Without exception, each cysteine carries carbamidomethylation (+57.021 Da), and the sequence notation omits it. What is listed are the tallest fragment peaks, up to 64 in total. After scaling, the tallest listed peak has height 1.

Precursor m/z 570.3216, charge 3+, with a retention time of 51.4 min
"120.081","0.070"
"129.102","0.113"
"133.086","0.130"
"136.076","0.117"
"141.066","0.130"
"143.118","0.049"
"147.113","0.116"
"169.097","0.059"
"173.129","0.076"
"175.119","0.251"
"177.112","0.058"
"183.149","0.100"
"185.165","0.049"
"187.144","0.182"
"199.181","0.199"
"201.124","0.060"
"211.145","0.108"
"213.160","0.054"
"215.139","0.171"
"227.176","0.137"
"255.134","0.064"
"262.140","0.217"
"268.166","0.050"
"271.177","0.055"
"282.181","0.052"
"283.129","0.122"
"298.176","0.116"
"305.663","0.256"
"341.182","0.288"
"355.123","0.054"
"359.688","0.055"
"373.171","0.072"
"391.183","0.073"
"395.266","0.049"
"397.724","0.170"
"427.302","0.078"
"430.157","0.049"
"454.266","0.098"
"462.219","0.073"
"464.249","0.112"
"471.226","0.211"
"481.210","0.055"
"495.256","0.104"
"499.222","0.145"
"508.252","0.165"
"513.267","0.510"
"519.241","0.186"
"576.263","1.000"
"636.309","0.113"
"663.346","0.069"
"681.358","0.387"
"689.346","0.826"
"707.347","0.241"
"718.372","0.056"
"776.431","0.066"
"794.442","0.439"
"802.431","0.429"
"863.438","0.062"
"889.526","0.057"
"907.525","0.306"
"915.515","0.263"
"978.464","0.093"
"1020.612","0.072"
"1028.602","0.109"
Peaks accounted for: 147.113 (y1), 262.140 (y2), 391.183 (y3), 462.219 (y4), 519.241 (y5), 576.263 (y6), 689.346 (y7), 802.431 (y8), 915.515 (y9), 1028.602 (y10), 211.145 (b2), 298.176 (b3), 513.267 (b5), 681.358 (b7), 794.442 (b8), 907.525 (b9), 1020.612 (b10), 129.102 (y1-H2O), 373.171 (y3-H2O), 495.256 (b5-H2O), 663.346 (b7-H2O), 776.431 (b8-H2O), 183.149 (a2), 169.097 (int. PA), 173.129 (int. LS-CO), 199.181 (int. IL-CO), 201.124 (int. LS), 227.176 (int. IL), 282.181 (int. PAI), 395.266 (int. PAIL)
Candidate: PLSSQPAILIIGGAEDK - near certain, 99%
Mass error: +1.3 ppm | Bond coverage: 13 of 16 | Organism: Synechocystis sp. | Measured neutral mass: 1707.943 Da | Stretches of unproven order: P1-L2, S4-Q5, P6-A7

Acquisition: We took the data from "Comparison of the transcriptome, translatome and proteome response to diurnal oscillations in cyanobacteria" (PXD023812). The sample material stems from Synechocystis sp. PCC 6803 substr. GT-I. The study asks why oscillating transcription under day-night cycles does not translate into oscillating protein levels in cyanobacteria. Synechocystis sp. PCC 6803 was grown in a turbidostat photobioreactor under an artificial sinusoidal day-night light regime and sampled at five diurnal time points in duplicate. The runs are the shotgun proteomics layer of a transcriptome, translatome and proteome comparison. The sample was digested using trypsin. The instrument was Q Exactive HF, and the fragmentation method was HCD.